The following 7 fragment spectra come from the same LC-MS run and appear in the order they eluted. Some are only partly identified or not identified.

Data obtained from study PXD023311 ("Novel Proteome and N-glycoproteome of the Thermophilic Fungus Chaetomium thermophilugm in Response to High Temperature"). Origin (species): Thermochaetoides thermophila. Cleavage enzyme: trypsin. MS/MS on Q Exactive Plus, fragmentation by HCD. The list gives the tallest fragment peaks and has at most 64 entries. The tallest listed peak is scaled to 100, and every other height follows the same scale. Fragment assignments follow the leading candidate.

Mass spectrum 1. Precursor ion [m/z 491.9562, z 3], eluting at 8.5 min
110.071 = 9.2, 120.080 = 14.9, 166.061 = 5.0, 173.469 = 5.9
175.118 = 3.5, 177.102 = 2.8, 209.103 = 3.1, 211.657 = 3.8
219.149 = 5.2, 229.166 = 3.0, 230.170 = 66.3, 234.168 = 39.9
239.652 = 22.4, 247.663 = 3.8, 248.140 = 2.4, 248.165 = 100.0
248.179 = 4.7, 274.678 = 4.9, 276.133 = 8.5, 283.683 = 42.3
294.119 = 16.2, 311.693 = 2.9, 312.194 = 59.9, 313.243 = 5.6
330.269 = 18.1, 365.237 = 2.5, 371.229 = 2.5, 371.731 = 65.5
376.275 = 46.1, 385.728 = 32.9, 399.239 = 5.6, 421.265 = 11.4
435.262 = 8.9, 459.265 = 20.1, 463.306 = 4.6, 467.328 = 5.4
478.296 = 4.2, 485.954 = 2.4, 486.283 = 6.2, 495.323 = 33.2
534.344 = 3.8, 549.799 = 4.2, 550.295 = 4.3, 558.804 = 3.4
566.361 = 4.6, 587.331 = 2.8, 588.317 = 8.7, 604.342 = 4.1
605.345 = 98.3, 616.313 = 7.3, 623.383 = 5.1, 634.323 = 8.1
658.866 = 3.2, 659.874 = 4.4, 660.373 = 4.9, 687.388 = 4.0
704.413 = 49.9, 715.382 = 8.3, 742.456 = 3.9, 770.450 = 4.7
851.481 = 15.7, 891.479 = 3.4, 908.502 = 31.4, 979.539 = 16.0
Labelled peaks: 248.165 -> b2(2+) | 605.345 -> y3 | 230.170 -> intact tag | 312.194 -> b4(2+) | 704.413 -> y4 | 376.275 -> y1 | 283.683 -> b3(2+) | 495.323 -> b2 | 385.728 -> b5(2+) | 908.502 -> y6 | 239.652 -> b2-17(2+) | 330.269 -> a1 | 979.539 -> y7 | 851.481 -> y5 | 120.080 -> Imm-F | 110.071 -> Imm-H | 435.262 -> b6(2+) | 588.317 -> y3-17 | 276.133 -> internal-AGF | 486.283 -> precursor-17(3+) | 467.328 -> a2 | 623.383 -> b4 | 274.678 -> b3-18(2+) | 770.450 -> b5 | 566.361 -> b3 | 550.295 -> y8-17(2+) | 549.799 -> b8(2+) | 478.296 -> b2-17 | 687.388 -> y4-17 | 742.456 -> a5 | 558.804 -> y8(2+) | 891.479 -> y6-17 | 209.103 -> internal-HA | 587.331 -> y3-18 | 485.954 -> precursor-18(3+)
Possible identities: {"(tmt)-KHAGFVNDK(tmt)": "leaning, 75%", "K(tmt)HAGFVNDK(tmt)": "doubtful, 20%"}
Protein's organism: Chaetomium thermophilum

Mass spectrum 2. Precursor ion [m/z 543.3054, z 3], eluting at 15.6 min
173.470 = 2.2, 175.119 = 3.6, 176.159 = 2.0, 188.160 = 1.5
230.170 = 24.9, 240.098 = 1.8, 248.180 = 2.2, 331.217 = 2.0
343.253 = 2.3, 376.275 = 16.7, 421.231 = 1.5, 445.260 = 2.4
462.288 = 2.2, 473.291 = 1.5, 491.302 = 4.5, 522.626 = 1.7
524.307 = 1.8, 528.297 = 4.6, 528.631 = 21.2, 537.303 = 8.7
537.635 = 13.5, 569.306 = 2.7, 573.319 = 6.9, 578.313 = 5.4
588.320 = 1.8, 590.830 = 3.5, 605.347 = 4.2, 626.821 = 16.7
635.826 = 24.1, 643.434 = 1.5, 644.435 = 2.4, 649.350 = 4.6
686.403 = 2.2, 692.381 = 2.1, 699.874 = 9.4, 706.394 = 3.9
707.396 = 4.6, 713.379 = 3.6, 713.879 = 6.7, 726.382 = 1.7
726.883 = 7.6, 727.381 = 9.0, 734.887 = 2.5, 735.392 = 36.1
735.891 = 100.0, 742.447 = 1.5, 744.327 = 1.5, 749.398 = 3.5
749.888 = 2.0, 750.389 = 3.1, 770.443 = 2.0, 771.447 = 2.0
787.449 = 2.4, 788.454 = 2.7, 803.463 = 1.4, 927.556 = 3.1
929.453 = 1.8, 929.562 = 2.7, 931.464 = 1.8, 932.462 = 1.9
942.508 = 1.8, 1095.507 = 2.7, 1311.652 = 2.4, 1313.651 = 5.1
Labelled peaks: -
Possible identities: no peptide assigned

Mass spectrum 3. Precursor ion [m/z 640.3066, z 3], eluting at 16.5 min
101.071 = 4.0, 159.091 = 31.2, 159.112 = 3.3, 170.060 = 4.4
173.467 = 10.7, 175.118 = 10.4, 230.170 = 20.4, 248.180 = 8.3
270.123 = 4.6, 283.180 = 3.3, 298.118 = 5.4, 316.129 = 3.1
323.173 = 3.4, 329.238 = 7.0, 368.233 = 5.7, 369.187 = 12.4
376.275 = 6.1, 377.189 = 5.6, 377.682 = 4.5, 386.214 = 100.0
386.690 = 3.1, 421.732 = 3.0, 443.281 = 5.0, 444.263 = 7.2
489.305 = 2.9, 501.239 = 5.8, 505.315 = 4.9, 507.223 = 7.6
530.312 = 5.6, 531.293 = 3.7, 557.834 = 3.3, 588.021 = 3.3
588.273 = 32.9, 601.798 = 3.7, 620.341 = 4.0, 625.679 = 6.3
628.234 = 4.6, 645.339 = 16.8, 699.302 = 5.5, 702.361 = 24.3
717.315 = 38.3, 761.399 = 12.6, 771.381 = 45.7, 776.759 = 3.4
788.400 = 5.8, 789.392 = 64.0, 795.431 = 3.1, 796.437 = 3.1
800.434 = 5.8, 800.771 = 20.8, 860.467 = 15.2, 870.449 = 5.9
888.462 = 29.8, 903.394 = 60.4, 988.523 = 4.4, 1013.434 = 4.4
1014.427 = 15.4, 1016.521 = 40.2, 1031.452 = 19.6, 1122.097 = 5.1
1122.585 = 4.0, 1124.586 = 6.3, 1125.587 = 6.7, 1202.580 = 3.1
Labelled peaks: 386.214 -> y3 | 789.392 -> b6 | 903.394 -> y7 | 771.381 -> b6-18 | 1016.521 -> b8 | 717.315 -> y6 | 588.273 -> y5 | 159.091 -> Imm-W | 888.462 -> b7 | 702.361 -> b5 | 230.170 -> intact tag | 1031.452 -> y8 | 645.339 -> b4 | 1014.427 -> y8-17 | 860.467 -> a7 | 761.399 -> a6 | 369.187 -> y3-17 | 175.118 -> y1 | 507.223 -> y8-18(2+) | 329.238 -> b1 | 870.449 -> b7-18 | 501.239 -> y4 | 530.312 -> b3 | 699.302 -> y6-18 | 298.118 -> internal-WE-18 | 443.281 -> b2 | 1013.434 -> y8-18 | 988.523 -> a8 | 101.071 -> Imm-Q | 316.129 -> internal-WE
Possible identities: {"(tmt)-VNSN(deam)GSVQWESDPNR": "fairly confident, 95%"}
Mods: a TMT 6/10/11-plex tag on the N-terminus and deamidation on N4; Protein's organism: Chaetomium thermophilum

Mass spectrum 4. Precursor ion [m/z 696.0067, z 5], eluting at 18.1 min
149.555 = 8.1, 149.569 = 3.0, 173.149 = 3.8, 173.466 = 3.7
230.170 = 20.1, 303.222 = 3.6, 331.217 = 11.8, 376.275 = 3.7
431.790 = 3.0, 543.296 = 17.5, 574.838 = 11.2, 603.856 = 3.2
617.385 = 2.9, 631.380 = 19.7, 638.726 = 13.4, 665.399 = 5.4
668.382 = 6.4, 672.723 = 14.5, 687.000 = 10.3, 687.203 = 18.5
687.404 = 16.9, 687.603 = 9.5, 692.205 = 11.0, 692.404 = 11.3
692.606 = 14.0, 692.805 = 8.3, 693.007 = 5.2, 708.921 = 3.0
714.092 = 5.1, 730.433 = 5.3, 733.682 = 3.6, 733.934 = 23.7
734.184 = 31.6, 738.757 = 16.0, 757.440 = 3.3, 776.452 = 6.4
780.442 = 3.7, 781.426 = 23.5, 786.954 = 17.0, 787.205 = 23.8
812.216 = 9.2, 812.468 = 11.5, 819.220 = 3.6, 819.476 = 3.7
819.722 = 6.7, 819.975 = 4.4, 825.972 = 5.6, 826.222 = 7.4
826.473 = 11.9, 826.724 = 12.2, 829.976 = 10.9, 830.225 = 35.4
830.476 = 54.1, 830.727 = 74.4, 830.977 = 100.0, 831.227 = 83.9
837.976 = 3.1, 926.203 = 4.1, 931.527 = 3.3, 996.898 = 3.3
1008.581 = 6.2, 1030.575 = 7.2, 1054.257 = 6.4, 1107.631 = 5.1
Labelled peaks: 781.426 -> y9(2+) | 230.170 -> intact tag | 631.380 -> b7(2+) | 543.296 -> b3 | 738.757 -> y13(3+) | 672.723 -> y11(3+) | 692.606 -> precursor-17(5+) 13C | 638.726 -> b11(3+) | 331.217 -> b1 | 692.404 -> precursor-17(5+) | 574.838 -> b6(2+) | 692.205 -> precursor-18(5+) | 692.805 -> precursor-17(5+) 13C2 | 668.382 -> y7(2+) | 776.452 -> y14(3+) | 1008.581 -> y11(2+) | 730.433 -> b9(2+) | 693.007 -> precursor-17(5+) 13C3 | 714.092 -> b13(3+) | 1107.631 -> y13(2+) | 376.275 -> y1 | 303.222 -> a1 | 603.856 -> y6(2+) | 431.790 -> y3(2+)
Possible identities: {"(tmt)-TPDTFK(tmt)LPTPK(tmt)PEEQSEEK(tmt)K(tmt) as its M+1 isotope": "confident, 99%"}
Mods: a TMT 6/10/11-plex tag on the N-terminus, a TMT 6/10/11-plex tag on K6, a TMT 6/10/11-plex tag on K11, a TMT 6/10/11-plex tag on K19 and a TMT 6/10/11-plex tag on K20; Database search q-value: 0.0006; Protein's organism: Chaetomium thermophilum

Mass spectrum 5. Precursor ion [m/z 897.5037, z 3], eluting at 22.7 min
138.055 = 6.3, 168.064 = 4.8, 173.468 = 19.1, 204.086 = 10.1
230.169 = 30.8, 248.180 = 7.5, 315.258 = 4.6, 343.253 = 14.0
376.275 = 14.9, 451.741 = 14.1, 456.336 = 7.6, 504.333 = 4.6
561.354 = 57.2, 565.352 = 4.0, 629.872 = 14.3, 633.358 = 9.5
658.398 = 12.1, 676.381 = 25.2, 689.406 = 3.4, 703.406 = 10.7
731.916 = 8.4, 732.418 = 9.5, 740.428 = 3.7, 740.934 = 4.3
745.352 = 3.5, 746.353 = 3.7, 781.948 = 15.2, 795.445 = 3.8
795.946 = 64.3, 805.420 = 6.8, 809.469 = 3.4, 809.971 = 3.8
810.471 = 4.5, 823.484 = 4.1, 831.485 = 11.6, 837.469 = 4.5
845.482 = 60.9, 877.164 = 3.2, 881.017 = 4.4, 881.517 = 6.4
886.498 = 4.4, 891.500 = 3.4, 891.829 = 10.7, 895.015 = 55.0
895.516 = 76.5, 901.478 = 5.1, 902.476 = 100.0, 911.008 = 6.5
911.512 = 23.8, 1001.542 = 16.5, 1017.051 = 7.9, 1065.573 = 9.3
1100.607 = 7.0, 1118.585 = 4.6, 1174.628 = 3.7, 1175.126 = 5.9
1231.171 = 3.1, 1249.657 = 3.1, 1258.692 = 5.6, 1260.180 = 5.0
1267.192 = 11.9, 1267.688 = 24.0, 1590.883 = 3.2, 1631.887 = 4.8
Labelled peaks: 902.476 -> y6 | 895.516 -> b12(2+) 13C | 795.946 -> b10(2+) | 845.482 -> b11(2+) | 561.354 -> y3 | 895.015 -> b12(2+) | 230.169 -> intact tag | 676.381 -> y4 | 1267.688 -> y10-18 | 1001.542 -> y7 | 376.275 -> y1 | 629.872 -> b7(2+) | 451.741 -> y6(2+) | 343.253 -> b1 | 658.398 -> b4 | 703.406 -> b8(2+) | 891.829 -> precursor-17(3+) | 732.418 -> b9(2+) 13C | 1065.573 -> b15(2+) | 731.916 -> b9(2+) | 1017.051 -> y14(2+) | 456.336 -> b2 | 1100.607 -> y8 | 805.420 -> y5 | 1175.126 -> y17(2+) 13C | 504.333 -> y2 | 315.258 -> a1 | 886.498 -> b12-17(2+) | 565.352 -> b6(2+) | 1174.628 -> y17(2+) | 891.500 -> precursor-18(3+) | 1590.883 -> b10
Possible identities: {"(tmt)-IISDK(tmt)NEFGQVVPEN(deam)GQK(tmt)": "confident, 99%"}
Mods: a TMT 6/10/11-plex tag on the N-terminus, a TMT 6/10/11-plex tag on K5, deamidation on N15 and a TMT 6/10/11-plex tag on K18; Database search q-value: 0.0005; Protein's organism: Chaetomium thermophilum

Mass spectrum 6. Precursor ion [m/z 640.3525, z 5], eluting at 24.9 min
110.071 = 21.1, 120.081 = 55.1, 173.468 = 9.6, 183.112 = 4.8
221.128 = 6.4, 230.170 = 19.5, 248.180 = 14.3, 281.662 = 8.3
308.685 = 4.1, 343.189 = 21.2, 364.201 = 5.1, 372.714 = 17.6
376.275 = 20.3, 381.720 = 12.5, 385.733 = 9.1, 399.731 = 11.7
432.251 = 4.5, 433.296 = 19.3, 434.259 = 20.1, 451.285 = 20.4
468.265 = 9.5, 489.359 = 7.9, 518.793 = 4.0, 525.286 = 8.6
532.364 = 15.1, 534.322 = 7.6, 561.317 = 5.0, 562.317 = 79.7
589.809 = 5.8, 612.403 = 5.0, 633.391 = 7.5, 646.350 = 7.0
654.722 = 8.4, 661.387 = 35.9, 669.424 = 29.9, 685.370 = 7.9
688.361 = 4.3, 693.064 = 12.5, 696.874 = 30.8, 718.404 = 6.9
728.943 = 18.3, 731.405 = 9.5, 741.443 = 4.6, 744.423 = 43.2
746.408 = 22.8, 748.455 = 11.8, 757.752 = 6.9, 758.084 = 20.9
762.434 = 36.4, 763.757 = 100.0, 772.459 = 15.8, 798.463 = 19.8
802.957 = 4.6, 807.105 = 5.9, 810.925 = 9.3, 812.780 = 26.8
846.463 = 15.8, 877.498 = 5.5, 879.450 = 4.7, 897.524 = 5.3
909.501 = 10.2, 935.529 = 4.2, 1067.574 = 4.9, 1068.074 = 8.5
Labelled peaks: 763.757 -> y15(3+) | 562.317 -> b3 | 120.081 -> Imm-F | 744.423 -> b5-18 | 762.434 -> b5 | 661.387 -> b4 | 696.874 -> y9(2+) | 669.424 -> y3 | 812.780 -> y16(3+) | 746.408 -> y10(2+) | 110.071 -> Imm-H | 376.275 -> y1 | 434.259 -> b2 | 798.463 -> y4 | 230.170 -> intact tag | 846.463 -> y17(3+) | 693.064 -> y13(3+) | 909.501 -> b6 | 731.405 -> y14(3+) | 468.265 -> y5(2+) | 525.286 -> y6(2+) | 654.722 -> y12(3+) | 685.370 -> internal-PDDK(tmt) | 534.322 -> a3 | 633.391 -> a4 | 646.350 -> y8(2+) | 589.809 -> y7(2+) | 897.524 -> internal-PDDK(tmt)IV | 802.957 -> y11(2+) | 688.361 -> y9-17(2+) | 935.529 -> y5
Possible identities: {"(tmt)-GFQVTFPDDK(tmt)IVTLENHEH(cam)VK(tmt)": "doubtful, 25%", "other": "leaning, 75%"}

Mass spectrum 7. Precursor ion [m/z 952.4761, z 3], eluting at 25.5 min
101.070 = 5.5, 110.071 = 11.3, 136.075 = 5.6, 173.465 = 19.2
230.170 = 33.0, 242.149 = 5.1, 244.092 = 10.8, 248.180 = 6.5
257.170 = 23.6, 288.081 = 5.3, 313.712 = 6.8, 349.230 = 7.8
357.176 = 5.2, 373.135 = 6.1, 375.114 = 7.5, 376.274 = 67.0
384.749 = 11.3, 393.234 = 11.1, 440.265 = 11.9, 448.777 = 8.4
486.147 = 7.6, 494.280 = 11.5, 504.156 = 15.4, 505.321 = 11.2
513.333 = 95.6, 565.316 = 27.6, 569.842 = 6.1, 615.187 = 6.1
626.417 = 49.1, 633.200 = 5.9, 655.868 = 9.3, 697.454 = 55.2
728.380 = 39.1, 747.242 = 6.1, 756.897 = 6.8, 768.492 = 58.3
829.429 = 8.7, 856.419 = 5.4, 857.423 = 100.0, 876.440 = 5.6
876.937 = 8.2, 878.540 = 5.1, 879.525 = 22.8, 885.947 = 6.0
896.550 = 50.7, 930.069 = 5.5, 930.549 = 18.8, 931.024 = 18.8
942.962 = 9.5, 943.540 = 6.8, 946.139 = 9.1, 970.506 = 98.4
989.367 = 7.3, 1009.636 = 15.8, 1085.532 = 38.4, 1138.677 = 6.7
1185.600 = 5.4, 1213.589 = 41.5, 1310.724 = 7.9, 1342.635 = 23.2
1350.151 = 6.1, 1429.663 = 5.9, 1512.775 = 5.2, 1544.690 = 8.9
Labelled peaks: 857.423 -> b5 | 970.506 -> b6 | 513.333 -> y2 | 376.274 -> y1 | 768.492 -> y5 | 697.454 -> y4 | 896.550 -> y6 | 626.417 -> y3 | 1213.589 -> b8 | 728.380 -> b4 | 1085.532 -> b7 | 230.170 -> intact tag | 565.316 -> b3 | 257.170 -> y2(2+) | 1342.635 -> b9 | 879.525 -> y6-17 | 1009.636 -> y7 | 440.265 -> y6-17(2+) | 494.280 -> b2 | 384.749 -> y5(2+) | 110.071 -> Imm-H | 505.321 -> y7(2+) | 393.234 -> b1 | 244.092 -> internal-N(deam)Q | 942.962 -> y15(2+) | 655.868 -> y10(2+) | 946.139 -> precursor-18(3+) | 1544.690 -> b11 | 829.429 -> a5 | 448.777 -> y6(2+) | 876.937 -> y14-17(2+) | 1310.724 -> y10 | 349.230 -> y4(2+) | 375.114 -> internal-SDGD | 756.897 -> y12(2+) | 313.712 -> y3(2+) | 1138.677 -> y8 | 569.842 -> y8(2+) | 373.135 -> internal-N(deam)QE | 1429.663 -> b10 | 876.440 -> y14-18(2+) | 136.075 -> Imm-Y | 101.070 -> Imm-Q | 1185.600 -> a8 | 288.081 -> internal-DGD | 357.176 -> internal-LN(deam)Q | 1512.775 -> y12 | 242.149 -> internal-IQ
Possible identities: {"(tmt)-YTAYELN(deam)QESDGDEIQAALHK(tmt) as its M+1 isotope": "fairly confident, 85%", "other": "doubtful, 15%"}
Mods: a TMT 6/10/11-plex tag on the N-terminus, deamidation on N7 and a TMT 6/10/11-plex tag on K21; Protein's organism: Chaetomium thermophilum